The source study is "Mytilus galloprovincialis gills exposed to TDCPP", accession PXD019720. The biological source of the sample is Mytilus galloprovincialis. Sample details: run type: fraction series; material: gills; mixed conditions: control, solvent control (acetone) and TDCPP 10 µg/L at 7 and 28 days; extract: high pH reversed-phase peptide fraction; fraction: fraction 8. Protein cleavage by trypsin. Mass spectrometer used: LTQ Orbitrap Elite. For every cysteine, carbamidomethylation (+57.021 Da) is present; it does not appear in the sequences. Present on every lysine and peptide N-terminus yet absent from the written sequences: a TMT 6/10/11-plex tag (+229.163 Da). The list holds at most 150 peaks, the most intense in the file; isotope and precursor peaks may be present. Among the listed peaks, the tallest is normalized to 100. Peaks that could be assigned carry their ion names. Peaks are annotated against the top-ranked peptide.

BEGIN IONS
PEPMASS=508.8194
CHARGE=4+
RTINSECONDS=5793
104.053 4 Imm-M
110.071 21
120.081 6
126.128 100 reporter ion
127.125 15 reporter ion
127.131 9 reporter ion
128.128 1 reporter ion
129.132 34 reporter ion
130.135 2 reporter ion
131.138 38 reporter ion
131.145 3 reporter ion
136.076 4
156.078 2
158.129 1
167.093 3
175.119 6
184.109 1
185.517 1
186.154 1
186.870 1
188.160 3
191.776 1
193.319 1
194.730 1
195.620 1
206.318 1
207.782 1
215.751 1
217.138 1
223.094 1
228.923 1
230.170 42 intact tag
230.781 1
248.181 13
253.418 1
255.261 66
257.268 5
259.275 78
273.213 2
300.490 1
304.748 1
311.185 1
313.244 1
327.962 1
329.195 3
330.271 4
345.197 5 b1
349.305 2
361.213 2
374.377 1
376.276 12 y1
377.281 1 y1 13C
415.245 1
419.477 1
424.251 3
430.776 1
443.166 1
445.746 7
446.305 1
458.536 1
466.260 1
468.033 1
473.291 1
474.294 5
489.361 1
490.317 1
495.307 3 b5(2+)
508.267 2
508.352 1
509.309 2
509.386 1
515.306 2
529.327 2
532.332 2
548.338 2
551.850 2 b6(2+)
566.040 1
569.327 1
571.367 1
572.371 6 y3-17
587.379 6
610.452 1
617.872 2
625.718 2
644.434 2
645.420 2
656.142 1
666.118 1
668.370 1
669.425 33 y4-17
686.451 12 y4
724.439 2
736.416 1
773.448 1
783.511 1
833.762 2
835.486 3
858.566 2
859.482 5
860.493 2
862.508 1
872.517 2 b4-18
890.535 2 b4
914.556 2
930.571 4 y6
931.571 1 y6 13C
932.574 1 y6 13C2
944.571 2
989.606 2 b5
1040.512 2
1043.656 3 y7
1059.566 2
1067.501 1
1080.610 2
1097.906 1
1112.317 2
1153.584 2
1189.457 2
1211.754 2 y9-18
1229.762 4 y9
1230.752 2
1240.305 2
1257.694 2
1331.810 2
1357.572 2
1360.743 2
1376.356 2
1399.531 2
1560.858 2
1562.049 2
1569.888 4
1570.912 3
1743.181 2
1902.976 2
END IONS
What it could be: {"DKTSVIMIPGRK": "confident, 99%"}
Modified residues: only the fixed ones
Calculated monoisotopic mass: 2031.2483 Da
Precursor mass error: +0.1 ppm
Bond coverage: 7 of 11
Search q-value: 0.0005
Protein: Uncharacterized protein (MGAL_10B064882, A0A8B6D8W8)
Protein positions: 146-157